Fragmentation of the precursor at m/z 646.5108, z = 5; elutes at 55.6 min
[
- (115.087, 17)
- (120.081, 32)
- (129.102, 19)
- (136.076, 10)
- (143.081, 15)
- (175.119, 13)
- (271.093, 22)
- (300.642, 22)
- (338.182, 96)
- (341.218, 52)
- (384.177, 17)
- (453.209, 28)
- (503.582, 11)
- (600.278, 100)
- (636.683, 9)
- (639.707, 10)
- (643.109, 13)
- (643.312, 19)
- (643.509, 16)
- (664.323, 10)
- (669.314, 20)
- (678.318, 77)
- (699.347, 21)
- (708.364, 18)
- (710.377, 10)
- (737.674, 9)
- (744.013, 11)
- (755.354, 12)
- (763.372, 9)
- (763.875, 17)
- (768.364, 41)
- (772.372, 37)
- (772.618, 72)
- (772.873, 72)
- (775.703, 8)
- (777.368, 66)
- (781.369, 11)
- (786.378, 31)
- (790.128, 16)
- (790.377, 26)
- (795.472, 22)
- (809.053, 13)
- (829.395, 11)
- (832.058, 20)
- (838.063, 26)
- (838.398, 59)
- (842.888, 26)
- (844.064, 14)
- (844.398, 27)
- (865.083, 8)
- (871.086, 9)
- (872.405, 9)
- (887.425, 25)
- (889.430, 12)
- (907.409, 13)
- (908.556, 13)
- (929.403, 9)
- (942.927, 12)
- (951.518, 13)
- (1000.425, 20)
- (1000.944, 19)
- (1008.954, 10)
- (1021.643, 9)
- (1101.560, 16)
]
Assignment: AADDRNETGRPATPTMEADKTLTSVFDYR 0.99
Calculated monoisotopic mass: 3227.5153 Da | Mass error: +0.7 ppm | Matched intensity: 59% | From protein: Condensin complex subunit dpy-26 (dpy-26, G5EGE9) | Species: Caenorhabditis elegans
Marked peaks:
[
- (115.087, 17) a2
- (120.081, 32) imm F
- (129.102, 19) unknown
- (136.076, 10) imm Y
- (143.081, 15) b2
- (175.119, 13) y1
- (271.093, 22) unknown
- (300.642, 22) y4^2+
- (338.182, 96) y2
- (341.218, 52) unknown
- (384.177, 17) unknown
- (453.209, 28) y3
- (503.582, 11) unknown
- (600.278, 100) y4
- (636.683, 9) unknown
- (639.707, 10) unknown
- (643.109, 13) p-NH3^5+
- (643.312, 19) p-NH3^5+ isotope
- (643.509, 16) p-NH3^5+ 2nd isotope
- (664.323, 10) y11-NH3^2+
- (669.314, 20) b13-H2O^2+
- (678.318, 77) b13^2+
- (699.347, 21) y5
- (708.364, 18) y12^2+
- (710.377, 10) unknown
- (737.674, 9) unknown
- (744.013, 11) unknown
- (755.354, 12) unknown
- (763.372, 9) unknown
- (763.875, 17) y13-H2O^2+
- (768.364, 41) y6-H2O
- (772.372, 37) unknown
- (772.618, 72) unknown
- (772.873, 72) unknown
- (775.703, 8) unknown
- (777.368, 66) b15^2+
- (781.369, 11) b22^3+
- (786.378, 31) y6
- (790.128, 16) unknown
- (790.377, 26) unknown
- (795.472, 22) unknown
- (809.053, 13) unknown
- (829.395, 11) y14-H2O^2+
- (832.058, 20) unknown
- (838.063, 26) unknown
- (838.398, 59) y14^2+
- (842.888, 26) b16^2+
- (844.064, 14) b24^3+
- (844.398, 27) b24^3+ isotope
- (865.083, 8) unknown
- (871.086, 9) unknown
- (872.405, 9) unknown
- (887.425, 25) y7
- (889.430, 12) unknown
- (907.409, 13) b17^2+
- (908.556, 13) unknown
- (929.403, 9) unknown
- (942.927, 12) b18^2+
- (951.518, 13) unknown
- (1000.425, 20) unknown
- (1000.944, 19) unknown
- (1008.954, 10) unknown
- (1021.643, 9) unknown
- (1101.560, 16) y9
]

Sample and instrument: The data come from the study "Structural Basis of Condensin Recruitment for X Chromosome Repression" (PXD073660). Sample source (organism): Caenorhabditis elegans. Experimental condition: treatment: BS3 cross-linking; dose: 0.5 mM BS3; extract: in-gel trypsin digest of cross-linked bands. Digestion enzyme: trypsin. MS used: Orbitrap Ascend.